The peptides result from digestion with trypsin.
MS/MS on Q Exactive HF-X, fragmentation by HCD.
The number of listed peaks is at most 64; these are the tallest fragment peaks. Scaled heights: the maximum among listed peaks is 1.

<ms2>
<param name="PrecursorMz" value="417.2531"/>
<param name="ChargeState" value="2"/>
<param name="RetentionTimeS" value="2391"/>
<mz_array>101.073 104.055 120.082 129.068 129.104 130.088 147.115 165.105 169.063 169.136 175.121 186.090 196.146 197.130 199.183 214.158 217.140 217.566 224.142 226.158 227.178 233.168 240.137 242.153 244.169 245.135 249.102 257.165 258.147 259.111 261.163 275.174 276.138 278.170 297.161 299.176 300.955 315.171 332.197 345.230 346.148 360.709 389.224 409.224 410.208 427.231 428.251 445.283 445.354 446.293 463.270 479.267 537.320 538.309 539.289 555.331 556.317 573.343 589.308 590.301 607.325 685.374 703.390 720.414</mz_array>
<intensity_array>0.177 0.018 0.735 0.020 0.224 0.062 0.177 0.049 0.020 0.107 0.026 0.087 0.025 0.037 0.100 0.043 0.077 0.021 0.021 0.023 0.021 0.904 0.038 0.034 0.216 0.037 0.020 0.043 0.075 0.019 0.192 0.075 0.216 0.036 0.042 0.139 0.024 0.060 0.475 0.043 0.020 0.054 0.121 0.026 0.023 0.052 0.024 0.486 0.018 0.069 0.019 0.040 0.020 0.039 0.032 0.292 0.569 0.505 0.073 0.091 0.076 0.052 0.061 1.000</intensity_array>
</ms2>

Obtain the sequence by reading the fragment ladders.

A neutral mass of 832.492 Da follows from the precursor at m/z 417.2531 with charge 2+.

The y-ion series, read from the C-terminus, with a start of 19.018 (water plus a proton):
y1 147.115: +128.097 = K
y2 275.174: +128.059 = Q
y3 332.197: +57.023 = G
y4 445.283: +113.086 = L/I
y5 573.343: +128.060 = Q
y6 720.414: +147.071 = F
From the last y ion to the whole peptide (MH+): 113.08 = L/I

b series (read from the N-terminus; start 1.007, a proton):
b2 261.163: +260.156 = a gap (could be F + L/I, in either order)
b3 389.224: +128.061 = Q

Peptide: IFQIGQK | calculated mass: 832.481 Da. The mass differences alone cannot distinguish L from I.

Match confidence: 0.99
Annotated peaks: immonium Q 101.073; immonium F 120.082; y1-H2O 129.104; y1-NH3 130.088; y1 147.115; int(GQ) 186.090; int(QI-CO) 214.158; a2 233.168; int(QI) 242.153; y2-H2O 257.165; y2-NH3 258.147; b2 261.163; y2 275.174; int(FQ) 276.138; int(QIG) 299.176; y3-NH3 315.171; y3 332.197; y6++ 360.709; b3 389.224; y4-NH3 428.251; y4 445.283; y5-NH3 556.317; y5 573.343; y6-NH3 703.390; y6 720.414